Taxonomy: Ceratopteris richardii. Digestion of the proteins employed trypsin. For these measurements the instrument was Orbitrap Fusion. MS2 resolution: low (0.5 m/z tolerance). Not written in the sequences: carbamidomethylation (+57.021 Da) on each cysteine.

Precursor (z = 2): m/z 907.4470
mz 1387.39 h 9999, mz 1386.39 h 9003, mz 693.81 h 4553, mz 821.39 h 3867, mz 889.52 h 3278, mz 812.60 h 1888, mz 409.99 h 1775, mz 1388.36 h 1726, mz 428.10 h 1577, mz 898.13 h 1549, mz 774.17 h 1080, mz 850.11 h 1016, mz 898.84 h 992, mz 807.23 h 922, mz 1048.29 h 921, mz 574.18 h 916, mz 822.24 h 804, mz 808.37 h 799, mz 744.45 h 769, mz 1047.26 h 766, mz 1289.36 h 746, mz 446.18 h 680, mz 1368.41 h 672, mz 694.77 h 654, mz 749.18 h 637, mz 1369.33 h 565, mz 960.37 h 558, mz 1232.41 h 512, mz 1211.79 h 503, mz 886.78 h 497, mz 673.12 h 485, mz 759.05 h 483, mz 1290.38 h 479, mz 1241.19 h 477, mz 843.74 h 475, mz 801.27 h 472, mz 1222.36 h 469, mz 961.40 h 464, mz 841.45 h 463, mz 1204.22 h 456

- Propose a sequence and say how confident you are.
  * DGPGTPGGQSWTVQWLK: 99%

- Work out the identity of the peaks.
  [(409.99, "b5-18"), (428.10, "b5 or y3-18"), (446.18, "y3"), (574.18, "y4"), (673.12, "y5"), (693.81, "y12(2+)"), (744.45, "y13(2+)"), (749.18, "b9-18"), (774.17, "y6"), (821.39, "y15(2+)"), (850.11, "y16(2+)"), (898.13, "p-18(2+)"), (960.37, "y7"), (1047.26, "y8"), (1222.36, "b13-18"), (1232.41, "y10"), (1289.36, "y11"), (1290.38, "y11+i"), (1386.39, "y12")]

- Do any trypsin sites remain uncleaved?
  None.

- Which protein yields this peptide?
  L-ascorbate peroxidase (KP509_13G046100, A0A8T2THA0), residues 262 to 278.

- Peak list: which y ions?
  y3, y4, y5, y6, y7, y8, y10, y11, y12, y13, y15 and y16.